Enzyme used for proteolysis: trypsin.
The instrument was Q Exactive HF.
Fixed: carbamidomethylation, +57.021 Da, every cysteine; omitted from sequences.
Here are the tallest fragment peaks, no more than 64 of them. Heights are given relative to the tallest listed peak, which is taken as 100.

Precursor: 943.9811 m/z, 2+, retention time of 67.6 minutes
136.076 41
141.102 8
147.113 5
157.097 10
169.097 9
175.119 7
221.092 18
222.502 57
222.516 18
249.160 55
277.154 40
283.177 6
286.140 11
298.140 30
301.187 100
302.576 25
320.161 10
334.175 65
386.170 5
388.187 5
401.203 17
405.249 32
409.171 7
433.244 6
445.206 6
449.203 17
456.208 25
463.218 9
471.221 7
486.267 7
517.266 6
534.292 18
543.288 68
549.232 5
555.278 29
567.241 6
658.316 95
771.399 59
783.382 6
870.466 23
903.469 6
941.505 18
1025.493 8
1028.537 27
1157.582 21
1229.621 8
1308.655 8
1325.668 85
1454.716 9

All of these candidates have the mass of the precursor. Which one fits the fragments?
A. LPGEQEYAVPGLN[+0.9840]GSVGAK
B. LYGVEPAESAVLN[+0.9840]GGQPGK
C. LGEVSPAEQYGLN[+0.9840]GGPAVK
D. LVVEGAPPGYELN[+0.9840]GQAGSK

Candidate B. In terms of matched b and y ions, the counts are 1 for A, 15 for B, 2 for C and 1 for D.

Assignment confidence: secure, 99%
Peak labels: 147.113 y1+ | 301.187 y3+ | 486.267 y5+ | 543.288 y6+ | 658.316 y7+ | 771.399 y8+ | 870.466 y9+ | 941.505 y10+ | 1028.537 y11+ | 1157.582 y12+ | 1325.668 y14+ | 1454.716 y15+ | 277.154 b2+ | 334.175 b3+ | 433.244 b4+ | 283.177 y3-H2O+ | 249.160 a2+ | 405.249 a4+ | 141.102 int(PA-CO) | 157.097 int(GV) | 169.097 int(PA) | 221.092 int(YG) | 286.140 int(GVE) | 298.140 int(EPA) | 320.161 int(YGV) | 449.203 int(YGVE) | 456.208 int(PAESA) | 555.278 int(PAESAV) | 136.076 imm Y